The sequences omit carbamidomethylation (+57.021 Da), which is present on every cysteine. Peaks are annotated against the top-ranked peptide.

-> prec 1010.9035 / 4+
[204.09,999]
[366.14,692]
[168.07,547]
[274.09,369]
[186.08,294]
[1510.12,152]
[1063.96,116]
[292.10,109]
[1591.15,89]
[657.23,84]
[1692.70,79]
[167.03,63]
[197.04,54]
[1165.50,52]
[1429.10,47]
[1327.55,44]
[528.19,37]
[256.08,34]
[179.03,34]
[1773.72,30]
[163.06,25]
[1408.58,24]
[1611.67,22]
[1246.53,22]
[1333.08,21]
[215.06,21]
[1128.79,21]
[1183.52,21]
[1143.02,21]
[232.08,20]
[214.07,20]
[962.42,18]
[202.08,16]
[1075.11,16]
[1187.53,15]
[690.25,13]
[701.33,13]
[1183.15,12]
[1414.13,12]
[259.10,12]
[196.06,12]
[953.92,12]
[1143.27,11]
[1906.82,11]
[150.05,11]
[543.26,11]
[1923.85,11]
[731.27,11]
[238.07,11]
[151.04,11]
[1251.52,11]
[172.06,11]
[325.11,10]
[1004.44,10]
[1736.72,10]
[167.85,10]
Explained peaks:
* 543.26 = y5
* 701.33 = y7 +SA
* 202.08 = b2 +NS
* 259.10 = b3 +G
* 168.07 = HexNAc-2H2O
* 186.08 = HexNAc-H2O
* 204.09 = HexNAc
* 274.09 = NeuAc-H2O
* 292.10 = NeuAc
* 366.14 = HexHexNAc
* 528.19 = Hex2HexNAc
* 657.23 = HexHexNAcNeuAc
* 962.42 = Y0++
* 1063.96 = Y1++
* 1165.50 = Y2++
* 1246.53 = Y3++
* 1327.55 = Y4++
* 1408.58 = Y5++
* 1923.85 = Y0
Best match: NSGLYTCQAN(HexNAc5Hex5NeuAc1)NSASGHSR (prob. 0.90)
Calculated monoisotopic mass: 4039.5853 Da
Precursor error: -0.1 ppm
Explained intensity: 78%
Backbone bonds with an ion: 4 of 17
Observed mass: 4039.585 Da
Residues the ladder does not order: N1-S2, L4-N11, S12-A13, S14-R18

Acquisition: Tissue samples come in paired C and N pieces from nine donors (G2–G10), possibly cancer and adjacent normal tissue. Plasma and RB samples were processed in triplicate with additional pretreatment variants (SMSC, RPR). The digestion used trypsin. Ion dissociation was performed by HCD.